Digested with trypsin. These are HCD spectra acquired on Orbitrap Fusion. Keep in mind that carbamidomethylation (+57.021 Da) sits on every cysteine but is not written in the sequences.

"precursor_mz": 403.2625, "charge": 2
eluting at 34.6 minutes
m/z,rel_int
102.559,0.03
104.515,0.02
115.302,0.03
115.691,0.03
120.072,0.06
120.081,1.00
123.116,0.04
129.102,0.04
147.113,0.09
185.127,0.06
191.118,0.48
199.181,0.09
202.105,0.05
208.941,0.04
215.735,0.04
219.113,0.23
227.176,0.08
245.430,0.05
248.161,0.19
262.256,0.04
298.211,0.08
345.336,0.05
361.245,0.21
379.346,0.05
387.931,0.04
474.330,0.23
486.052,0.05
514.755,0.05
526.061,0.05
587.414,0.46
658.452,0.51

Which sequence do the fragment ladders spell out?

The neutral mass is 804.510 Da for the 2+ precursor at m/z 403.2625.

Reading from the C-terminal end, the y series starts at water plus a proton (19.018):
y1 147.113: +128.095 = K
y2 248.161: +101.048 = T
y3 361.245: +113.084 = L/I
y4 474.330: +113.085 = L/I
y5 587.414: +113.084 = L/I
y6 658.452: +71.038 = A
Delta mass, final y ion to intact peptide (MH+): 147.07 = F

Match = FAILLTK, mass (calc.) = 804.511 Da. Caveat: nothing in these steps tells L from I.

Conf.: very strong
Labelled peaks:
147.113,y1
248.161,y2
361.245,y3
474.330,y4
587.414,y5
658.452,y6
219.113,b2
129.102,y1-H2O
191.118,a2
185.127,int(AI)
199.181,int(IL-CO)
227.176,int(IL)
298.211,int(AIL)
120.081,immonium F